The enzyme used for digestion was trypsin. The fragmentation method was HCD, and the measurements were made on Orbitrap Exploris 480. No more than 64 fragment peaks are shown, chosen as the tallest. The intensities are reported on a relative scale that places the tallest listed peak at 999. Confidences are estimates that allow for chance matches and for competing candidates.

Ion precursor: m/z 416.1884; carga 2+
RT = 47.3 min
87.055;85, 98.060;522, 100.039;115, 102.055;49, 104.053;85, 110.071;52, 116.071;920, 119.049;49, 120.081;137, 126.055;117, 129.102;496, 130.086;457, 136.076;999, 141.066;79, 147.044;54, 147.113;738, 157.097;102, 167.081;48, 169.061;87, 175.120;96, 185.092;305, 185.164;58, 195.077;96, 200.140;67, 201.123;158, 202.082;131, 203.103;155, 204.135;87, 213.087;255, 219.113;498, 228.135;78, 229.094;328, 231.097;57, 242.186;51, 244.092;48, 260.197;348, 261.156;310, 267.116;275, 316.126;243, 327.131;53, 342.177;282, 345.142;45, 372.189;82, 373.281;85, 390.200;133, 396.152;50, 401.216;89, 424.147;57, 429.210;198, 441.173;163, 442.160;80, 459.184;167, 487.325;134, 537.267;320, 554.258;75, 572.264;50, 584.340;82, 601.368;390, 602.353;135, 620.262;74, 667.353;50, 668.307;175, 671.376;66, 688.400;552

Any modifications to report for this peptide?
No, there is none to report.

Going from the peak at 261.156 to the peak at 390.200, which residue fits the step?
The separation is 129.044, consistent with glutamate (E) at residue mass 129.043.

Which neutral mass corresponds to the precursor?
Taking the proton mass 1.00728 off the m/z and then multiplying by 2 gives 830.362 Da.

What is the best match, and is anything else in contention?
YMFEGGK 0.99

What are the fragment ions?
{"147.113": "y1+", "204.135": "y2+", "261.156": "y3+", "390.200": "y4+", "537.267": "y5+", "668.307": "y6+", "129.102": "y1-H2O+", "130.086": "y1-NH3+", "372.189": "y4-H2O+", "267.116": "a2+", "244.092": "internal EGG", "102.055": "immonium E", "104.053": "immonium M", "120.081": "immonium F", "136.076": "immonium Y"}

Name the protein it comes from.
Uncharacterized protein (A0A8R2LWK6), residues 199 to 205 (not unique: other genes encoding it, 1).